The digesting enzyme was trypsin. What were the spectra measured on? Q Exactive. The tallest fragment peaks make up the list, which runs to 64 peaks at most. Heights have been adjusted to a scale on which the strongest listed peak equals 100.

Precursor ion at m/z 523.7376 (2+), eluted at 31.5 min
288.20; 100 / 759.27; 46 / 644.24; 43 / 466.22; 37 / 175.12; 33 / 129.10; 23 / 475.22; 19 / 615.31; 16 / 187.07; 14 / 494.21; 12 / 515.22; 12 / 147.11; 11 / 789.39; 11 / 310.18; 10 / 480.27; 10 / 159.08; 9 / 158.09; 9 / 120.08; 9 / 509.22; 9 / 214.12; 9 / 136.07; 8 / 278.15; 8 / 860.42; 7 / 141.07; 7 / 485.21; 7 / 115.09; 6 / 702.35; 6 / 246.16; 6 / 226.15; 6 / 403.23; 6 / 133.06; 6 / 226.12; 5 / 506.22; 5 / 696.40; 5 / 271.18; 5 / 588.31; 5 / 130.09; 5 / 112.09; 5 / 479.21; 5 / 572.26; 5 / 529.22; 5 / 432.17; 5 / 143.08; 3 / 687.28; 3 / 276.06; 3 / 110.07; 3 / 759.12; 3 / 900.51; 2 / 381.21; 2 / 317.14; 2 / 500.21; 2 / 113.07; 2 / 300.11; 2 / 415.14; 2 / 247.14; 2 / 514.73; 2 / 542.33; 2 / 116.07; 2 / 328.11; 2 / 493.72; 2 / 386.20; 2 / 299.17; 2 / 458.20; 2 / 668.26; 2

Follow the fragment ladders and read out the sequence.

Precursor: m/z 523.7376; charge: 2+; neutral mass: 1045.461 Da.

y series, C-terminal end first, starting from the mass of water plus a proton (19.018):
y1 175.12: +156.10 = R
y2 288.20: +113.08 = L/I
y3 403.23: +115.03 = D
y5 615.31: +212.08 = maybe D + P; order not shown
Remainder from the last y ion to MH+: 431.16 = a gap, left open

The b ions, taken from the N-terminus, build up from a proton (1.007):
b2 276.06: +275.05 = maybe C(+57.02) + D; order not shown
b3 432.17: +156.11 = R
b4 529.22: +97.05 = P
b5 644.24: +115.02 = D
b6 759.27: +115.03 = D
Beyond the last b ion, up to the whole peptide (MH+, less water): 269.19 = maybe L/I + R; order not shown

Putting the steps together: <gap 275.05>RPDDLR. This is not a full sequence. Leu and Ile weigh the same, so both are written L.

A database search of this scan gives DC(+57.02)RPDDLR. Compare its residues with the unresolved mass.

275.05 = DC(+57.02) (calculated 275.058)
Its calculated mass is 1045.461 Da, and the precursor gives 1045.461.

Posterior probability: 99%
Annotated peaks: 112.09 is immonium R-NH3, 158.09 is y1-NH3, 175.12 is y1, 271.18 is y2-NH3, 276.06 is b2, 288.20 is y2, 317.14 is internal-C(+57.02)R, 328.11 is internal-PDD, 403.23 is y3, 415.14 is b3-NH3, 432.17 is b3, 466.22 is y7²⁺, 514.73 is precursor-H2O²⁺, 515.22 is precursor-NH3²⁺, 529.22 is b4, 615.31 is y5, 644.24 is b5, 759.27 is b6